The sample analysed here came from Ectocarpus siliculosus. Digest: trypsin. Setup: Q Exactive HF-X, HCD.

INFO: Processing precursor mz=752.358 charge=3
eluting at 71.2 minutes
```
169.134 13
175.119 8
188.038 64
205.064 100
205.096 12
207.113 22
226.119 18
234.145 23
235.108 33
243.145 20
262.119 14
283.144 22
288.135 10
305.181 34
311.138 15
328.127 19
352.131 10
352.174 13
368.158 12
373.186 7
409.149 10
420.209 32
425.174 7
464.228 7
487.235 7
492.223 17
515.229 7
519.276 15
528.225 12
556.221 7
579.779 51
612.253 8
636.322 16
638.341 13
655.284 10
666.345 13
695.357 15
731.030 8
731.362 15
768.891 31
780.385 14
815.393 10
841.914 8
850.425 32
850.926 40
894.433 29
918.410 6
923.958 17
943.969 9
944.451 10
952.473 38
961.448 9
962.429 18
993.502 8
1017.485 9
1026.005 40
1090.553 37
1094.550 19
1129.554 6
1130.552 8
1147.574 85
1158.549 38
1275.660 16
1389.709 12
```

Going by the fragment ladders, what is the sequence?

The 3+ precursor at m/z 752.358 corresponds to a neutral mass of 2254.052 Da.

y ladder (C-terminus first), start = water + proton (19.018):
y2 234.145: +215.127 = a gap, perhaps K + S
y3 305.181: +71.036 = A
y4 420.209: +115.028 = D
y5 519.276: +99.067 = V
y6 666.345: +147.069 = F
y7 780.385: +114.040 = N
y8 894.433: +114.048 = N
y9 993.502: +99.069 = V
y10 1090.553: +97.051 = P
y11 1147.574: +57.021 = G
y12 1275.660: +128.086 = K
y13 1389.709: +114.049 = N
Between the last y ion and the whole peptide (MH+): 865.35 = an open gap

In the b series, reading runs from the N-terminus and begins at a proton (1.007):
b2 205.064: +204.057 = a gap, perhaps G + M(+15.99)
b3 352.131: +147.067 = F
b4 409.149: +57.018 = G
b5 556.221: +147.072 = F

From b 556.221, y 1389.709 and the neutral mass: 310.14 = a gap, perhaps F + Y

The steps fix [204.057]FGF[310.14]NKGPVNNFVDA[215.127], where a mass stands for residues that they leave open.

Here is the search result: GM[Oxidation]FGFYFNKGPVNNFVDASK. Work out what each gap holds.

GM[Oxidation] weighs 204.057, for the gap of 204.057.
YF weighs 310.132, for the gap of 310.14.
SK weighs 215.127, for the gap of 215.127.
The peptide's calculated mass is 2254.052 Da.

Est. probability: 99%
Interpreted peaks: 205.064 b2, 1147.574 y11, 850.926 y15^2+ iso1, 1026.005 y18^2+, 952.473 y17^2+, 1090.553 y10, 305.181 y3, 420.209 y4, 850.425 y15^2+, 768.891 y14^2+, 894.433 y8, 234.145 y2, 283.144 internal FY-CO, 243.145 internal NK, 492.223 b5-CH4SO, 923.958 y16^2+, 1275.660 y12, 695.357 y13^2+, 731.362 precursor-CH4SO^3+ iso1, 519.276 y5, 311.138 internal FY, 262.119 internal FN, 780.385 y7, 638.341 y12^2+, 666.345 y6, 368.158 internal GFY, 205.096 internal FG, 1389.709 y13, 528.225 a5, 288.135 b3-CH4SO, 655.284 b6-CH4SO, 409.149 b4, 352.131 b3, 1017.485 y18-NH3^2+, 993.502 y9, 731.030 precursor-CH4SO^3+, 1130.552 y11-NH3, 841.914 y15-NH3^2+, 556.221 b5, 515.229 internal FGFY, 1129.554 y11-H2O